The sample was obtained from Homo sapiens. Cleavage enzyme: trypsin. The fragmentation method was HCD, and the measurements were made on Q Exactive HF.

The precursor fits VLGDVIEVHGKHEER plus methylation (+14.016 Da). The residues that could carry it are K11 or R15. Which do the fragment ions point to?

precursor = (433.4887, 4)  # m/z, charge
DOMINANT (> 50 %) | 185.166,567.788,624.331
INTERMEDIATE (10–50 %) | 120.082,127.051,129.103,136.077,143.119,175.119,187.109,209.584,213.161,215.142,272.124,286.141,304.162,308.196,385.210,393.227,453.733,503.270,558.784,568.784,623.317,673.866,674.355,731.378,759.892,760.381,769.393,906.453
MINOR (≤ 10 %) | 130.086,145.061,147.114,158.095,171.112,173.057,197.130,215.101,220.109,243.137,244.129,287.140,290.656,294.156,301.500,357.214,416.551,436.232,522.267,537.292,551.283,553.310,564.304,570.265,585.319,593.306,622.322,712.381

Site = K11; peptide = VLGDVIEVHGK[+14.0157]HEER. It is K11, and not R15, that fits y1 at 175.119, y2 at 304.162 and y4 at 570.265.

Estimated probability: 90%
Peak identities: {"624.331": "y10^2", "185.166": "a2", "567.788": "y9^2", "453.733": "y7^2", "503.270": "y8^2", "175.119": "y1", "759.892": "y13^2", "304.162": "y2", "673.866": "y11^2", "769.393": "y6", "558.784": "y9-H2O^2", "272.124": "internal GDV", "213.161": "b2", "143.119": "internal LG-CO", "385.210": "b4", "286.141": "internal LGD", "731.378": "y12^2", "906.453": "y7", "416.551": "y10^3", "570.265": "y4", "357.214": "a4", "145.061": "internal GD-CO", "173.057": "internal GD", "712.381": "y5", "158.095": "y1-NH3", "171.112": "internal LG", "287.140": "y2-NH3", "294.156": "internal VHG"}